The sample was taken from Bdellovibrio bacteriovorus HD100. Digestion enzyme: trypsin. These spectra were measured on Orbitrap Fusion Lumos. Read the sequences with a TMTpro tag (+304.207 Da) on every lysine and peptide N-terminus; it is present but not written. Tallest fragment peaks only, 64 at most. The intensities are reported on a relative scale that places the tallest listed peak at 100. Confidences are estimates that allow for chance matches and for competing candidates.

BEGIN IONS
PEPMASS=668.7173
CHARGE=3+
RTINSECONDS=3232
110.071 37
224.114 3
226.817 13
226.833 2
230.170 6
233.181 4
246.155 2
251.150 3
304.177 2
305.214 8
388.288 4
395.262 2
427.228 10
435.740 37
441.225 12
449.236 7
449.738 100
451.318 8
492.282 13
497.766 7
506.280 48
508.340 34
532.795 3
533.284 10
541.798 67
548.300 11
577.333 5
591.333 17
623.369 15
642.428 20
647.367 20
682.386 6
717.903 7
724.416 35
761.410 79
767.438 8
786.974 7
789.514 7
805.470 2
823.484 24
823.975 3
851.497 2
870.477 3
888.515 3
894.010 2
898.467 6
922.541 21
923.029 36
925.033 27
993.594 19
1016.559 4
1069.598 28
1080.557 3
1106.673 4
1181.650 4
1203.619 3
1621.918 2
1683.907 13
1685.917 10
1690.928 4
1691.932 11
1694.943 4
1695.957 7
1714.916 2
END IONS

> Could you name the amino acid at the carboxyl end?
Lysine, K.

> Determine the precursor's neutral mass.
Neutral mass: 2003.130 Da; formula: (m/z − 1.00728) × 3.

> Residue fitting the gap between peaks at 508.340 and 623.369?
The spacing of 115.029 matches aspartate (D), whose residue mass is 115.027.

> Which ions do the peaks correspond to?
b5++	449.738
b4	761.410
b7++	541.798
b6++	506.280
imm. H	110.071
y4	724.416
y2	508.340
y5	823.484
b3	647.367
y7	993.594
b8++	591.333
y3	623.369
b5-NH3++	441.225
b2	548.300
b7-NH3++	533.284
y1	451.318
tag ion	305.214
b6-NH3++	497.766
b5	898.467
b10-H2O++	682.386
b8	1181.650
y8	1106.673
HL internal	251.150
a5	870.477
b7-H2O++	532.795
y5-H2O	805.470

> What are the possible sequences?
ENVNHLAVVTDGK
Estimated confidence: firm, 99%
Next best: -

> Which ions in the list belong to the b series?
b2, b3, b4, b5, b6, b7 and b8.

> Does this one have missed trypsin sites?
It has none.

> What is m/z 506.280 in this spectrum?
The m/z 506.280 peak is b6++, meaning the first 6 residues (ENVNHL), charge 2+.